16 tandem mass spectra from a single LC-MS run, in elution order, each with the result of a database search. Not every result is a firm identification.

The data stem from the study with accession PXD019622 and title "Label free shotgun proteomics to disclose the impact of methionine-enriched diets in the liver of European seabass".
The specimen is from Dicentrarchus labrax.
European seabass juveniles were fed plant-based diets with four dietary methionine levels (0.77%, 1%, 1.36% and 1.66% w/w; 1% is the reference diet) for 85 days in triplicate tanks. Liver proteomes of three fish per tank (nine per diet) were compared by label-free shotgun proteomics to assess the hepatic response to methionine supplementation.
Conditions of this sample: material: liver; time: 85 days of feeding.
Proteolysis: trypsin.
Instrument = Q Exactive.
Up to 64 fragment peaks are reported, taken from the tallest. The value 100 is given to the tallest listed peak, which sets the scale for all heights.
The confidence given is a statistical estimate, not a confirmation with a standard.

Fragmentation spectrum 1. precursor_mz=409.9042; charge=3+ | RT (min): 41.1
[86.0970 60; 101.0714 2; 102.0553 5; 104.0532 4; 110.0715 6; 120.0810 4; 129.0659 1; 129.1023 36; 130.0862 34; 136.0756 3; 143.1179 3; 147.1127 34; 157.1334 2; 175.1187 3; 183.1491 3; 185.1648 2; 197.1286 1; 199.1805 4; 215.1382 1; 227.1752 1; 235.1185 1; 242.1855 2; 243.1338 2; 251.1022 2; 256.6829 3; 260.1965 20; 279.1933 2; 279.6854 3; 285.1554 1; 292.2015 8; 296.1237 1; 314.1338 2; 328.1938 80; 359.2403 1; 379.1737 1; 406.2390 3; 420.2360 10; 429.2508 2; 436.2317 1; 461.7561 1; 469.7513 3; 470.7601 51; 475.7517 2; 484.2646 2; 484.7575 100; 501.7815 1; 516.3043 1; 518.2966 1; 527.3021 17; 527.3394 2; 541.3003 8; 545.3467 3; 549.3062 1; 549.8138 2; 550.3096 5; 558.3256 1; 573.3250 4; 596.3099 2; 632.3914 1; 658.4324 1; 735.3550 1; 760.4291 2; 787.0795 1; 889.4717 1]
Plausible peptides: no peptide assigned

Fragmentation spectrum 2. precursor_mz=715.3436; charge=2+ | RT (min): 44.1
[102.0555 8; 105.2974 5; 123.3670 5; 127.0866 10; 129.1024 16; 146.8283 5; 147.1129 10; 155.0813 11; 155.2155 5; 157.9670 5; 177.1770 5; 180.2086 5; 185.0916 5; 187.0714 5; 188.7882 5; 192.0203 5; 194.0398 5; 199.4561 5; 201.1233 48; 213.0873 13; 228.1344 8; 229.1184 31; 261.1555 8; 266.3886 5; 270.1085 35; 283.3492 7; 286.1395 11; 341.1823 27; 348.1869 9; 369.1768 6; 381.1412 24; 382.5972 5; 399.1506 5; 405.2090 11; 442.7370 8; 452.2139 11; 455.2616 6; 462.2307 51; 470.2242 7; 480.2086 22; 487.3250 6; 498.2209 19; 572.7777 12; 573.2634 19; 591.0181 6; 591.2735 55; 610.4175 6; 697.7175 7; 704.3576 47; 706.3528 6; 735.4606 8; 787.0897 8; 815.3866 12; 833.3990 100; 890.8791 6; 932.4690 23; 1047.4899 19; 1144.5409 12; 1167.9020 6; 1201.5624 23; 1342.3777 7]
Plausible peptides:
#1 VEGPDVEIEGGSGGK, probability 99%
Mass error: -0.4 ppm
Cleavages seen: 12 of 14
Identified fragments: 147.1129 y1+ | 261.1555 y3+ | 348.1869 y4+ | 405.2090 y5+ | 462.2307 y6+ | 591.2735 y7+ | 704.3576 y8+ | 833.3990 y9+ | 932.4690 y10+ | 1047.4899 y11+ | 1144.5409 y12+ | 572.7777 y12++ | 1201.5624 y13+ | 229.1184 b2+ | 286.1395 b3+ | 498.2209 b5+ | 129.1024 y1-H2O+ | 573.2634 y7-H2O+ | 815.3866 y9-H2O+ | 480.2086 b5-H2O+ | 201.1233 a2+ | 470.2242 a5+ | 127.0866 int GP-CO | 155.0813 int GP | 185.0916 int PD-CO | 187.0714 int EG | 213.0873 int PD | 270.1085 int GPD | 369.1768 int GPDV | 399.1506 int EGPD | 102.0555 immonium E

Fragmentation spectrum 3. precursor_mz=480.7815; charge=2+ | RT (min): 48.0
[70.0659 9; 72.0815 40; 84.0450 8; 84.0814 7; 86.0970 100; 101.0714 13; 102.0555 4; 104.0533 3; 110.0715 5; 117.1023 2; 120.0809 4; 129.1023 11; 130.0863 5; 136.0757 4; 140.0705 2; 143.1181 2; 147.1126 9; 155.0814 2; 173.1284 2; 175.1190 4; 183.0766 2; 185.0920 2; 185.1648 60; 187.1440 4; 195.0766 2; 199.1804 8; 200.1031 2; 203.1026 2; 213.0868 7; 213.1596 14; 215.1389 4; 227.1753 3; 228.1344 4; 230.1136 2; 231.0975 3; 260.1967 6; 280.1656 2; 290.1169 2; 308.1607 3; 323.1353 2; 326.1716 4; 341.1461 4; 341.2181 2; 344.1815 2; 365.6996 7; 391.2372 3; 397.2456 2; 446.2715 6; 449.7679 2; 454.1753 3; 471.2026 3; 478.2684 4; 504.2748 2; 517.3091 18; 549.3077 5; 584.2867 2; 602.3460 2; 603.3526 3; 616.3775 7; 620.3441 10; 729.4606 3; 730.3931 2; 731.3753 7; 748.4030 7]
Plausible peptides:
#1 LVQAASMLK, probability 99%
Mass error: +1.1 ppm
Cleavages seen: 7 of 8
Identified fragments: 147.1126 y1+ | 260.1967 y2+ | 391.2372 y3+ | 478.2684 y4+ | 549.3077 y5+ | 620.3441 y6+ | 748.4030 y7+ | 213.1596 b2+ | 341.2181 b3+ | 129.1023 y1-H2O+ | 130.0863 y1-NH3+ | 730.3931 y7-H2O+ | 731.3753 y7-NH3+ | 365.6996 y7-H2O++ | 185.1648 a2+ | 200.1031 int QA | 228.1344 int VQ | 230.1136 int AAS | 290.1169 int ASM | 72.0815 immonium V | 84.0450 immonium Q-NH3 | 84.0814 immonium K-NH3 | 86.0970 immonium L/I | 101.0714 immonium Q | 104.0533 immonium M

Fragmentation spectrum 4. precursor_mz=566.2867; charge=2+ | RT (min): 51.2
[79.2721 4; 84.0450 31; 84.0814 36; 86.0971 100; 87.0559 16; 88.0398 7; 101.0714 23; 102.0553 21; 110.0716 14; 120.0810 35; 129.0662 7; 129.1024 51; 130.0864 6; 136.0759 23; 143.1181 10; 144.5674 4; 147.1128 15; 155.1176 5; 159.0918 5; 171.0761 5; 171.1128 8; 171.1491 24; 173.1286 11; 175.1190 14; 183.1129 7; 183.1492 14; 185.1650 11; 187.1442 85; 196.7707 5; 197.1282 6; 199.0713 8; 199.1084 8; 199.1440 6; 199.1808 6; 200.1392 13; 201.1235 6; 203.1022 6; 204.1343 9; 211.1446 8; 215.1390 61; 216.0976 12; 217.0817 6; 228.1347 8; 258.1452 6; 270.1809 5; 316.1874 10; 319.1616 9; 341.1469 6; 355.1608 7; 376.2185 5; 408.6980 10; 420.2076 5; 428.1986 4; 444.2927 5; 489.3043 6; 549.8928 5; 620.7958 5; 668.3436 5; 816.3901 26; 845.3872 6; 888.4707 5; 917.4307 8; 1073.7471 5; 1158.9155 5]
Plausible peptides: unidentified

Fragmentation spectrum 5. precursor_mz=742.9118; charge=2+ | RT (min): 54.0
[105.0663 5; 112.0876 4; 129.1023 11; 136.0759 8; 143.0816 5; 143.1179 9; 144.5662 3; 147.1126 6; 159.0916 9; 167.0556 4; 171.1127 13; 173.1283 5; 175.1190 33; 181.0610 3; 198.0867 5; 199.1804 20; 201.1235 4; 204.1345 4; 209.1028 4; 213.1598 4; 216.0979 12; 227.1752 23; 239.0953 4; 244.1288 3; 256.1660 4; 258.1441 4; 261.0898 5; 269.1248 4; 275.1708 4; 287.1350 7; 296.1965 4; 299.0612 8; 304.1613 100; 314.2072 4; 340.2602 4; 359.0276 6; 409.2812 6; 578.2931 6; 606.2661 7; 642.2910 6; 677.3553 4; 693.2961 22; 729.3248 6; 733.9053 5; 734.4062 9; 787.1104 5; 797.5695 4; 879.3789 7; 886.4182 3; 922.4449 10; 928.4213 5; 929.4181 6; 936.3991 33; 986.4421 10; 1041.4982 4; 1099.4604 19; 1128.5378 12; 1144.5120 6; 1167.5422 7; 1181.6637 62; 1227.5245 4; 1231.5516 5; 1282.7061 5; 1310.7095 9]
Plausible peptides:
#1 LLISLAQGNRDER, probability 90%
Mass error: -1.1 ppm
Cleavages seen: 4 of 12
From protein: Annexin (anxa11a, A0A8C4GN54)
Position in protein: 402-414
Identified fragments: 175.1190 y1+ | 304.1613 y2+ | 227.1752 b2+ | 340.2602 b3+ | 1181.6637 b11+ | 1310.7095 b12+ | 287.1350 y2-NH3+ | 729.3248 y6-NH3+ | 928.4213 y8-NH3+ | 1041.4982 y9-NH3+ | 1128.5378 y10-NH3+ | 409.2812 b4-H2O+ | 199.1804 a2+ | 1282.7061 a12+ | 733.9053 prec-H2O++ | 734.4062 prec-NH3++ | 173.1283 int IS-CO | 201.1235 int IS | 296.1965 int LIS-H2O | 314.2072 int LIS | 112.0876 immonium R-NH3
Probable second peptide in the scan: AALSGTGGMVGYGM[+15.9949]AK, 2+, precursor 743.86. Ions: 143.0816 b2+ | 147.1126 y1+ | 256.1660 b3+ | 642.2910 y6+ | 929.4181 y9+ | 986.4421 y10+ | 1144.5120 y12+ | 1231.5516 y13+

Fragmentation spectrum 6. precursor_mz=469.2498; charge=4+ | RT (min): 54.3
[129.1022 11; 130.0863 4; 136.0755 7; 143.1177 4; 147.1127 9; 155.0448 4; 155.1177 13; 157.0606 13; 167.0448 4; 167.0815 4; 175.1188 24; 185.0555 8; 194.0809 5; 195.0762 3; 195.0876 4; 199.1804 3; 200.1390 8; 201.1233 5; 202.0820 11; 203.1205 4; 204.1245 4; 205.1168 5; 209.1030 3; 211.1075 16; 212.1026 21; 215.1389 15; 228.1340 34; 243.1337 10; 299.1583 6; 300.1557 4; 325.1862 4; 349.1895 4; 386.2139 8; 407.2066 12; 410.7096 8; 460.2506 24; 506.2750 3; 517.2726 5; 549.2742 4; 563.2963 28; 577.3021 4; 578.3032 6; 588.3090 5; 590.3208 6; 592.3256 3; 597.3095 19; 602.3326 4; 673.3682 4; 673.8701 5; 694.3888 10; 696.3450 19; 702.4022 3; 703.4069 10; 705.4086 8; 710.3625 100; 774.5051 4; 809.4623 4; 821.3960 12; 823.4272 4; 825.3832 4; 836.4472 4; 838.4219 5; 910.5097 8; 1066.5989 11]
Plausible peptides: unassigned

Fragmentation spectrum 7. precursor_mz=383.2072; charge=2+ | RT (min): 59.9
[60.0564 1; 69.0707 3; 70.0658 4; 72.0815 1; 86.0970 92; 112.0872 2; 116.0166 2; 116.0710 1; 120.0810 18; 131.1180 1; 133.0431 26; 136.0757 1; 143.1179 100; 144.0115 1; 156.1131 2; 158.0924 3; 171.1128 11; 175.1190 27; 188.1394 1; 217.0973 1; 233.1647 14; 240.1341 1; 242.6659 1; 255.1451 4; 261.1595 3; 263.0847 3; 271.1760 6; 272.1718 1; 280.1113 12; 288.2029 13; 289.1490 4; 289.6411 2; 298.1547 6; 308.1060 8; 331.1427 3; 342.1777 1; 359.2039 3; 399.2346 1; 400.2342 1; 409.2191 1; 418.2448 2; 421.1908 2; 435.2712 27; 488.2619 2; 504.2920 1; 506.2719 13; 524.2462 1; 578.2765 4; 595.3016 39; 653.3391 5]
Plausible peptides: unidentified

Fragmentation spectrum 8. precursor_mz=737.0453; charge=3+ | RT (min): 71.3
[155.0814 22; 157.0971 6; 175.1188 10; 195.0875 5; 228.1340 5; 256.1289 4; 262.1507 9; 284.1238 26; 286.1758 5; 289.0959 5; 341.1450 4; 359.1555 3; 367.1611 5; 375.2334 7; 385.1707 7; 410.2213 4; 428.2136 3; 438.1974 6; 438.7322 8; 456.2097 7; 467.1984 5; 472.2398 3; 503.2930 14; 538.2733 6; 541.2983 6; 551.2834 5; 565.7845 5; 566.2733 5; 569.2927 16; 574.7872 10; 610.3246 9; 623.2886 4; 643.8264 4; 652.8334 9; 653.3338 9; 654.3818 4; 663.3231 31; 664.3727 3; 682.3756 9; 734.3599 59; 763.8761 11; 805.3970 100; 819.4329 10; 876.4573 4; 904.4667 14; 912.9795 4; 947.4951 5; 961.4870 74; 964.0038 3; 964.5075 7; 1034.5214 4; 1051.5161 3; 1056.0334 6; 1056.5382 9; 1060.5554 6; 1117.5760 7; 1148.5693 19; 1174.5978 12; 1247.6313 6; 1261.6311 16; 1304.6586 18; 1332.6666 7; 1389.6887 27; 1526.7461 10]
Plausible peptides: no peptide assigned

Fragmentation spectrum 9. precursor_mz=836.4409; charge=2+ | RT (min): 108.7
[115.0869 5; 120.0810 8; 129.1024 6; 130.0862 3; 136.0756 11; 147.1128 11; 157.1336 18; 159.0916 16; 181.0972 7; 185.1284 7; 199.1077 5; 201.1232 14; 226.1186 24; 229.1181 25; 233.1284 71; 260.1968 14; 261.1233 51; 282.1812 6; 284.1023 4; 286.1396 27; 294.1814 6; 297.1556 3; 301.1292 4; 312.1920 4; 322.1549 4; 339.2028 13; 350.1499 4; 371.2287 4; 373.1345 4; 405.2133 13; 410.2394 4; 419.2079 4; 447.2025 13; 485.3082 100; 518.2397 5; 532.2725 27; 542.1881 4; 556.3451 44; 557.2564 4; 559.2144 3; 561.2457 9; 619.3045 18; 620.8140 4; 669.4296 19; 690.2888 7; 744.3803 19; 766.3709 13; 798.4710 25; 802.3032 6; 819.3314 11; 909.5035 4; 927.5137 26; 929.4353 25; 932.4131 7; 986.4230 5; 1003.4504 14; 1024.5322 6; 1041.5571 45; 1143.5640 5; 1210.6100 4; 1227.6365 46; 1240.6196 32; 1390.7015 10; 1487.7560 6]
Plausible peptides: none found

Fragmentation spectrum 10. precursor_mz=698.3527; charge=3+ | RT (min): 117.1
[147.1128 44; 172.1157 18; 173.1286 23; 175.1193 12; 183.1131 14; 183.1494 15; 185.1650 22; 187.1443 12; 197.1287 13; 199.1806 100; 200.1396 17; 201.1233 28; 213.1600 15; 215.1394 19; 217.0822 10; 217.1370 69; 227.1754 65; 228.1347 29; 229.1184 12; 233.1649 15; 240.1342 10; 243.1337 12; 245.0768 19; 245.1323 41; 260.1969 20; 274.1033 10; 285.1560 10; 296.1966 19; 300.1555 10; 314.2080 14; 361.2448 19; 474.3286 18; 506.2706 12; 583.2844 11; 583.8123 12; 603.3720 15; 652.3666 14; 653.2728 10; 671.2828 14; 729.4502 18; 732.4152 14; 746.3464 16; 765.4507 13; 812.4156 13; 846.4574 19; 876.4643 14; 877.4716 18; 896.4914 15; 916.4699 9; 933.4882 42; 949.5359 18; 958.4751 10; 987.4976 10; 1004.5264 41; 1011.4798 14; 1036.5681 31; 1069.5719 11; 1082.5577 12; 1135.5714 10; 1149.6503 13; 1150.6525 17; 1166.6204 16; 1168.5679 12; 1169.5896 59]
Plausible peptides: none found

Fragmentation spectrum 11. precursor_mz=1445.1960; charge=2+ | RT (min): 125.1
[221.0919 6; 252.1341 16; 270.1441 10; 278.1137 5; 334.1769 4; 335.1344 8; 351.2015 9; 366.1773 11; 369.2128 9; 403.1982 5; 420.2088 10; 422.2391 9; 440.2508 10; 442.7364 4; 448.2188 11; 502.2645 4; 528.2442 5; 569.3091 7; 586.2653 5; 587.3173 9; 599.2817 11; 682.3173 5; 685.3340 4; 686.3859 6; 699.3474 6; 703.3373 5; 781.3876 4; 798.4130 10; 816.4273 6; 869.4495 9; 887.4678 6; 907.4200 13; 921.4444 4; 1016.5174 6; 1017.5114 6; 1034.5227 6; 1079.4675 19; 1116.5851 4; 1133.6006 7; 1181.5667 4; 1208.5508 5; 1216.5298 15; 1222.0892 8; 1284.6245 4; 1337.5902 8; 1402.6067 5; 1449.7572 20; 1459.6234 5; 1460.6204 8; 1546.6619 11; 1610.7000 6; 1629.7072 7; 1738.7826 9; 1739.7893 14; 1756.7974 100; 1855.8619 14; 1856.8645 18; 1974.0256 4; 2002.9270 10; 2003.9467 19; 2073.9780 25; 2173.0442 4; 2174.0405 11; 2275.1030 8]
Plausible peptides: unassigned

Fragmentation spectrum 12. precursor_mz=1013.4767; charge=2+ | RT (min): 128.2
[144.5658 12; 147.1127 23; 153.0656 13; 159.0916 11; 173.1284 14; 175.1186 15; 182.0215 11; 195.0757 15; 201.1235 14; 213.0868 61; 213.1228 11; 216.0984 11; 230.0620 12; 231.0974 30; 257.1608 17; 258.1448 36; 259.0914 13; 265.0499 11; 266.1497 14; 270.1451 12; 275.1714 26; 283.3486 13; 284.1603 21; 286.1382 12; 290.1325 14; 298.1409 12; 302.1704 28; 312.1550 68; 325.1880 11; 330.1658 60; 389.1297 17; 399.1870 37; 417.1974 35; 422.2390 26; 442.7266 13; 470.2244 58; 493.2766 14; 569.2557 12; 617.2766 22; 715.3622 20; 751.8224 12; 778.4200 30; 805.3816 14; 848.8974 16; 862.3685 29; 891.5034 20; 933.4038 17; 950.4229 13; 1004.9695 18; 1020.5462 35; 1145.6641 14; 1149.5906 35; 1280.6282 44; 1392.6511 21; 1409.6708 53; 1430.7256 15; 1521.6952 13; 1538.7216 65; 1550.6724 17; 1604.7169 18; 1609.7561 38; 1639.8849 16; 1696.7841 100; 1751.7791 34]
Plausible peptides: no peptide assigned

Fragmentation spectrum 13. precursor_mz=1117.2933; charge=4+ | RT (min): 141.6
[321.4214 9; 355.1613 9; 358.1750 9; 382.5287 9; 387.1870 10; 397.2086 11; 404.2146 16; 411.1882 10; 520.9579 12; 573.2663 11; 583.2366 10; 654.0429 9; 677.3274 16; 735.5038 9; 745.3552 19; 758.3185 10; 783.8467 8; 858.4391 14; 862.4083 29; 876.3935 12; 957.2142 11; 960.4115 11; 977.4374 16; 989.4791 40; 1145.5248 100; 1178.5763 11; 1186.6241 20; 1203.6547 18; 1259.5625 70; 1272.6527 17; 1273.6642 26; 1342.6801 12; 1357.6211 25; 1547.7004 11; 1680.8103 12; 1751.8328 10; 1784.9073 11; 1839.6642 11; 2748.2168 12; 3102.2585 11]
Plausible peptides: not identified

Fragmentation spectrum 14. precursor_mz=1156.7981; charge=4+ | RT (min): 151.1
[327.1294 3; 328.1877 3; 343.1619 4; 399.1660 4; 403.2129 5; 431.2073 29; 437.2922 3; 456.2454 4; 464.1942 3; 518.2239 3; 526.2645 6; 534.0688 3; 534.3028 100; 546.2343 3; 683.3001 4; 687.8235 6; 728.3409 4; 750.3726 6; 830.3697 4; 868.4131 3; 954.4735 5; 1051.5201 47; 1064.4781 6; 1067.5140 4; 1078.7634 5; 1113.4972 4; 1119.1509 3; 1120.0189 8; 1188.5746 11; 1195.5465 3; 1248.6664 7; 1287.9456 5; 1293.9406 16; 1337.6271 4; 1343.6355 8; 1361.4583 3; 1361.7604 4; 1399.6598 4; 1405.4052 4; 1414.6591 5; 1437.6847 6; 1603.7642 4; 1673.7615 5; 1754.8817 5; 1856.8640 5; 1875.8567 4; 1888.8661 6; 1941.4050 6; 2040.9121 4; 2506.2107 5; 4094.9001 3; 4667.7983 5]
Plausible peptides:
#1 DTVPWFPNDIQDLDRFANQILSYGSELDADHPGFTDPVYR, probability 60%
Identified fragments: 534.3028 y4+ | 750.3726 y6+ | 954.4735 y8+ | 1051.5201 y9+ | 526.2645 y9++ | 1188.5746 y10+ | 687.8235 y12++ | 1875.8567 y17+ | 1120.0189 y20++ | 728.3409 b6-H2O+ | 1064.4781 b18-NH3++ | 327.1294 int PND | 343.1619 int NDI | 431.2073 int PWF | 518.2239 int PGFTD | 683.3001 int PNDIQD

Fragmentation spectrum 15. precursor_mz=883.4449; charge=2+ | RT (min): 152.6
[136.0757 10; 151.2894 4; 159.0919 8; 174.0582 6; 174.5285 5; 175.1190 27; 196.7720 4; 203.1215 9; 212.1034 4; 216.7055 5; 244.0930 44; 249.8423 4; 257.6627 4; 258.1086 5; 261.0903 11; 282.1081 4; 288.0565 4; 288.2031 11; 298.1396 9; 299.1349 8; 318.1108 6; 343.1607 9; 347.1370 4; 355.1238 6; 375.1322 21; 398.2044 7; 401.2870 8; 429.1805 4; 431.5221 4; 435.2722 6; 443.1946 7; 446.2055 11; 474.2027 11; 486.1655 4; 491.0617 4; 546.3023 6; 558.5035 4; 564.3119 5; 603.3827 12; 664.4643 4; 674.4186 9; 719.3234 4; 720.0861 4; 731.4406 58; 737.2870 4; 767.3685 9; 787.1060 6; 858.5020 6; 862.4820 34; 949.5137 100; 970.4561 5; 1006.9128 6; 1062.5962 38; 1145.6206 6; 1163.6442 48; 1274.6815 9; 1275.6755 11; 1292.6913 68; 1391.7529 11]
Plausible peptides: not identified

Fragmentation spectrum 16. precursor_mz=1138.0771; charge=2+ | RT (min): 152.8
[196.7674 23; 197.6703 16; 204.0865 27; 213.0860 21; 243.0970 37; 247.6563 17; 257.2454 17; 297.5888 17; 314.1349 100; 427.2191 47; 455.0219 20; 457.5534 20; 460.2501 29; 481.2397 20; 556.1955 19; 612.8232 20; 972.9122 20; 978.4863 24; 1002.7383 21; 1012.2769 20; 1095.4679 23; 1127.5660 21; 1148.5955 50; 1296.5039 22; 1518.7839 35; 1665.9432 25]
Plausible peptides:
#1 [+42.0106]-AEALTTQEQLAVEEFLGEVR, probability 90%
Mass error: +0.7 ppm
Cleavages seen: 7 of 19
From protein: Tyrosine-protein phosphatase non-receptor type 9 (ptpn9b, A0A8C4P1A8)
Position in protein: 2-21
Identified fragments: 460.2501 y4+ | 978.4863 y8+ | 1148.5955 y10+ | 1518.7839 y13+ | 243.0970 b2+ | 314.1349 b3+ | 427.2191 b4+ | 1127.5660 b10+